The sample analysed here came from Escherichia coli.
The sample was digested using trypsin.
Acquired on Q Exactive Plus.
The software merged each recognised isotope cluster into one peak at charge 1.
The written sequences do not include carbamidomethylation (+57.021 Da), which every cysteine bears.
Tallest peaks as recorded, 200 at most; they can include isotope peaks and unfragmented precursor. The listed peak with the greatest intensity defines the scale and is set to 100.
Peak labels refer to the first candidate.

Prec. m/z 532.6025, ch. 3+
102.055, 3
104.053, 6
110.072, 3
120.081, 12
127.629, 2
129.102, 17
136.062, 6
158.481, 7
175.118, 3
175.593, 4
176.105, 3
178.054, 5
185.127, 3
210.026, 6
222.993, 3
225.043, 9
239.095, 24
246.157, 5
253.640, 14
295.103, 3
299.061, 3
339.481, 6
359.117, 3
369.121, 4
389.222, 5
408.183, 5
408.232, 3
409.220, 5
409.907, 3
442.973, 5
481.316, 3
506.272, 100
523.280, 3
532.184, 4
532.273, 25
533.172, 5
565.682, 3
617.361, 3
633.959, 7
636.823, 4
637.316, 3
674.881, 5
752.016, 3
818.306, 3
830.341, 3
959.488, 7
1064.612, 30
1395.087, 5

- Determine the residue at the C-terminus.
  R, that is, arginine.

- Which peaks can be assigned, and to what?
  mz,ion
102.055,imm. E
104.053,imm. M
175.118,y1
246.157,y2
253.640,y4²⁺
389.222,b3
409.220,y3
506.272,y4
637.316,y5
959.488,b8

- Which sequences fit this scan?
  - M(+15.99)KILVDENMPYAR - high, 99%